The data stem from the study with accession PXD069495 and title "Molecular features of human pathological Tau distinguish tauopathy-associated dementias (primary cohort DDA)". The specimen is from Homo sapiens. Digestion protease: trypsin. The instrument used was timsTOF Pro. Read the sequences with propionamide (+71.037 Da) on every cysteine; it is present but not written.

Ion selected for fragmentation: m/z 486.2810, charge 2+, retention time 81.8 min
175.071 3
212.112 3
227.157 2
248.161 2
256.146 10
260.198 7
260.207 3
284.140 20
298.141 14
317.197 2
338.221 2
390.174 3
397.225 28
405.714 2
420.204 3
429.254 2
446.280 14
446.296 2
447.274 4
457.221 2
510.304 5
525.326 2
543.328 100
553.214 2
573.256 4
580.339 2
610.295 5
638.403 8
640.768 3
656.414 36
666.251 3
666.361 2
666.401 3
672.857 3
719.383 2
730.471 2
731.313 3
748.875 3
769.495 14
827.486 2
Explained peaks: 175.071 (a2+) | 256.146 (internal PW-CO) | 260.198 (y2+) | 284.140 (internal PW) | 298.141 (b3-H2O+) | 397.225 (internal IPW) | 429.254 (y3-NH3+) | 446.280 (y3+) | 543.328 (y4+) | 656.414 (y5+) | 769.495 (y6+)
Best hit: DSLIPWIK [confident, 99%]
PTMs: none; Calculated mass: 970.5488 Da; Mass error: -1.4 ppm; Protein: Microtubule-actin cross-linking factor 1, isoforms 1/2/3/4/5 (MACF1, Q9UPN3); Position in protein: 324-331; Protein's organism: Homo sapiens; Cleavage: one end was not made by the enzyme; Stretches of unproven order: D1-S2, I7-K8